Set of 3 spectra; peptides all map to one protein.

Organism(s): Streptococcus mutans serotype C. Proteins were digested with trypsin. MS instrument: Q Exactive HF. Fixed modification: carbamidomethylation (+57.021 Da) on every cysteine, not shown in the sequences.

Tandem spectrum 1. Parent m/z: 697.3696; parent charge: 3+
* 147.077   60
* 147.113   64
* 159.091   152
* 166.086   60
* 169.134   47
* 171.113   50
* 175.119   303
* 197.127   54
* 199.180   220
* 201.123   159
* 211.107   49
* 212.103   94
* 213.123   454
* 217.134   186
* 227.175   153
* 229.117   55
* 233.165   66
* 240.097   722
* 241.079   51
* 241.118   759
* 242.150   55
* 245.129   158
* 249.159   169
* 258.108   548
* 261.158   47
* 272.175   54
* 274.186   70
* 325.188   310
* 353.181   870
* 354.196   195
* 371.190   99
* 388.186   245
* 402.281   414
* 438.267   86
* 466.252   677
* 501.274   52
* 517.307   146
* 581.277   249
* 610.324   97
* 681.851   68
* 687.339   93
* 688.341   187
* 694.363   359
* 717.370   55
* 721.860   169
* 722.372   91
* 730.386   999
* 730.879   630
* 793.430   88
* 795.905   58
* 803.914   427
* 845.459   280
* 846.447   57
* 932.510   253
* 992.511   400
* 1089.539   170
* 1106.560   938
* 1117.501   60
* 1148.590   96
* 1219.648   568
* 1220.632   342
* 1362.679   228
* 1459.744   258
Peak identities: 175.119 = y1+, 199.180 = int(LI-CO), 213.123 = int(PE(+14.02)-CO), 217.134 = int(FP-CO), 227.175 = int(LI), 233.165 = int(IF-CO), 240.097 = b2-H2O+, 241.079 = b2-NH3+, 241.118 = int(PE(+14.02)), 242.150 = int(QL), 245.129 = int(FP), 258.108 = b2+, 261.158 = int(IF), 274.186 = y2+, 353.181 = b3-H2O+, 371.190 = b3+, 388.186 = int(FPE(+14.02)), 402.281 = y3+, 501.274 = int(IFPE(+14.02)), 517.307 = y4+, 610.324 = y10++, 681.851 = y11++, 721.860 = y12-NH3++, 730.386 = y12++, 803.914 = y13++, 845.459 = y7+, 992.511 = y8+, 1089.539 = y9-NH3+, 1106.560 = y9+, 1219.648 = y10+, 1362.679 = y11+, 1459.744 = y12+
Top candidate: EQLIFPE(+14.02)INFDNVDKVR 0.90

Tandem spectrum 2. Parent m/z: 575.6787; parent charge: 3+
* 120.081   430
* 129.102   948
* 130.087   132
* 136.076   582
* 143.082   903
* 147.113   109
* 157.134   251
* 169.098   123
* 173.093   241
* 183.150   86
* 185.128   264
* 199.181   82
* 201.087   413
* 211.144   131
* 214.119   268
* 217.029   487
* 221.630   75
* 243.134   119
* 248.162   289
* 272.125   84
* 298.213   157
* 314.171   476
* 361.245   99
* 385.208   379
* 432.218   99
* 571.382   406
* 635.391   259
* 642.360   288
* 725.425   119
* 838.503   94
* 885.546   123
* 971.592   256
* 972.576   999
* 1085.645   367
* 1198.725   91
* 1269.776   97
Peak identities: 129.102 = y1-H2O+, 130.087 = y1-NH3+, 143.082 = b2+, 147.113 = y1+, 157.134 = int(LA-CO), 173.093 = int(AE-CO), 183.150 = int(PL-CO), 185.128 = int(LA), 201.087 = int(AE), 211.144 = int(PL), 214.119 = b3+, 243.134 = int(EL), 248.162 = y2+, 272.125 = int(AAE), 298.213 = int(LAL), 314.171 = int(AEL), 361.245 = y3+, 385.208 = int(AAEL), 571.382 = y5+, 635.391 = y12++, 885.546 = y8+, 972.576 = y9+, 1085.645 = y10+, 1198.725 = y11+, 1269.776 = y12+
Top candidate: AAAELALISGQ(+0.98)KPLITK 0.95

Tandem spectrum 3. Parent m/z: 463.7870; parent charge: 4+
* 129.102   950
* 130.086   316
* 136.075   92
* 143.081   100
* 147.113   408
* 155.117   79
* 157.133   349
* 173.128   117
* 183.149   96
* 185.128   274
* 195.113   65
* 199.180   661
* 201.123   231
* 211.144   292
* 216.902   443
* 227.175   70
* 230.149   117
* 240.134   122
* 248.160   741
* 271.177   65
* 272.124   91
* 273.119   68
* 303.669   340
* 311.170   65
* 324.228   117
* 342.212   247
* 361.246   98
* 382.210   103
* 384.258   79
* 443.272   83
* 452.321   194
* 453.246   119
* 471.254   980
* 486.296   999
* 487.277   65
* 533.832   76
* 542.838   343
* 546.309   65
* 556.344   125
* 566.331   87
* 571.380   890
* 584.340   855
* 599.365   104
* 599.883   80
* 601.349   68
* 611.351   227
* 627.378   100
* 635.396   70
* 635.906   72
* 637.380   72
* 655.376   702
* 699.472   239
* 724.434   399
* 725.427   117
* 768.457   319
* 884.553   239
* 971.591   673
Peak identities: 129.102 = y1-H2O+, 130.086 = y1-NH3+, 143.081 = int(AA), 147.113 = y1+, 157.133 = int(LA-CO), 173.128 = int(IS-CO), 183.149 = int(PL-CO), 185.128 = int(LA), 199.180 = int(LI-CO), 201.123 = int(IS), 211.144 = int(PL), 227.175 = int(LI), 230.149 = y2-H2O+, 248.160 = y2+, 271.177 = b3+, 272.124 = int(AAE), 273.119 = int(SGQ), 324.228 = int(PLI), 342.212 = b4+, 361.246 = y3+, 452.321 = int(KPLI), 453.246 = b5-H2O+, 471.254 = b5+, 486.296 = y9++, 533.832 = y10-H2O++, 542.838 = y10++, 556.344 = a6+, 566.331 = b6-H2O+, 571.380 = y5+, 584.340 = b6+, 627.378 = a7+, 655.376 = b7+, 699.472 = y6+, 768.457 = b8+, 884.553 = y8+, 971.591 = y9+
Top candidate: KAAAELALISGQKPLITK 0.99

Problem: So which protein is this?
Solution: Large ribosomal subunit protein uL5 (rplE, Q8DS25).

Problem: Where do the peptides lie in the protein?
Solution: KAAAELALISGQKPLITK (53-70), AAAELALISGQKPLITK (54-70), EQLIFPEINFDNVDKVR (135-151).

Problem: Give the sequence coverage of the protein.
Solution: 35 of its 180 residues (19%).